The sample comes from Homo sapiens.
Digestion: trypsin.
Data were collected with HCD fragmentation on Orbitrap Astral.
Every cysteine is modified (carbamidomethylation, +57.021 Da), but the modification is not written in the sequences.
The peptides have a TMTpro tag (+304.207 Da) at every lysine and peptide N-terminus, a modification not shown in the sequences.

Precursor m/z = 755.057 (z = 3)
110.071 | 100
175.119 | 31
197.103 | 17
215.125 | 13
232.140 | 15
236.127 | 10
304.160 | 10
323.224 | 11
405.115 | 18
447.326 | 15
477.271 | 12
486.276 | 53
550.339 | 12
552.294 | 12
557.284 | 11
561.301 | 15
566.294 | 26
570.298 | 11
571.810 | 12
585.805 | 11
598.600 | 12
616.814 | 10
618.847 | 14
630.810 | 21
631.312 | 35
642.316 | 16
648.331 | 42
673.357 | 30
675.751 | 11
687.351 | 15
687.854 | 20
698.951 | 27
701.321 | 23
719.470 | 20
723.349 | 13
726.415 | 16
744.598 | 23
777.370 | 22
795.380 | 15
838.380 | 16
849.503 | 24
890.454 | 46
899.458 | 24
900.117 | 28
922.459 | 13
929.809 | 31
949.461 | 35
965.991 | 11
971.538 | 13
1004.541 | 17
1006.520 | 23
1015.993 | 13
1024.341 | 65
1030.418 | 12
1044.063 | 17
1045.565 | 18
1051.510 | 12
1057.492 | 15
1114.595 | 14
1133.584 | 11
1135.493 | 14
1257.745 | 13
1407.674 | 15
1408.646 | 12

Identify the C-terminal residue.
Arginine, R.

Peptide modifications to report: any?
No modifications to list.

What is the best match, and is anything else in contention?
#1 LLTSHDCEILESEVTGR - 0.99

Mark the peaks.
mz,ion
110.07,Imm-H
175.12,y1
232.14,y2
477.27,b6-H2O++
486.28,b6++
557.28,b7-H2O++
561.30,y5
566.29,b7++
630.81,b8++
631.31,y6-NH3
648.33,y6
687.35,b9++
687.85,b9++ isotope
719.47,b4
777.37,y7
890.45,y8
965.99,b14++
971.54,b6

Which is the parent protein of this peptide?
E3 ubiquitin-protein ligase RNF213 (RNF213, Q63HN8), residues 3324 to 3340.

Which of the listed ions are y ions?
y1, y2, y5, y6, y7 and y8.

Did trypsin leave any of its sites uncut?
No.

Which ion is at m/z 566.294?
The m/z 566.294 peak is b7++, meaning the first 7 residues (LLTSHDC), charge 2+.